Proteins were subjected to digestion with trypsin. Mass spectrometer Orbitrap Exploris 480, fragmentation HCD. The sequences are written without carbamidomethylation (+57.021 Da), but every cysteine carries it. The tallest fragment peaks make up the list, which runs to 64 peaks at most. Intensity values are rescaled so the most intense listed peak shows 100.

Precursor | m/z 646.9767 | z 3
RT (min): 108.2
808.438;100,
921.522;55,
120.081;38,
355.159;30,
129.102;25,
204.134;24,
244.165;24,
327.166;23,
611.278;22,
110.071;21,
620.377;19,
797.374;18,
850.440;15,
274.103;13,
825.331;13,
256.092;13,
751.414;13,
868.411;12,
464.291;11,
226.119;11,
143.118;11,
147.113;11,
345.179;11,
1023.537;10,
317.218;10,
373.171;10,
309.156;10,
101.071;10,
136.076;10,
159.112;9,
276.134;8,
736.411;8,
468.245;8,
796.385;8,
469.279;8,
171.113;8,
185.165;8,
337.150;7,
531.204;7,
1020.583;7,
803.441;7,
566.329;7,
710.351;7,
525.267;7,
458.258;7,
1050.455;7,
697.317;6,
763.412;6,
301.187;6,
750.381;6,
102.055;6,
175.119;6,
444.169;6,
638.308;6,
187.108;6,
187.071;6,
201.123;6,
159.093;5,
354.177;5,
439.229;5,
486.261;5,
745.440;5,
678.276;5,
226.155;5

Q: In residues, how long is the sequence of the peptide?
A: 17 residues in total.

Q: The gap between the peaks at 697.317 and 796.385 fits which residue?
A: Gap of 99.068 observed, consistent with residue mass 99.068 for valine (V).

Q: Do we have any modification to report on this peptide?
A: None to report.

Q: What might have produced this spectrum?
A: DDPQQIVFQASVGDYTR, 99%

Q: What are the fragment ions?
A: 120.08 = imm F, 611.28 = y5, 797.37 = y7, 868.41 = y8, 101.07 = imm Q, 136.08 = imm Y, 796.39 = b7, 710.35 = y6, 697.32 = b6, 175.12 = y1, 439.23 = y3
Further peaks fit a co-eluting peptide: EGSVLGMGVFIGK, 2+, precursor 647.35. Ions: 147.11 = y1, 187.07 = b2, 204.13 = y2, 274.10 = b3, 317.22 = y3, 373.17 = b4, 620.38 = y6, 751.41 = y7, 808.44 = y8, 921.52 = y9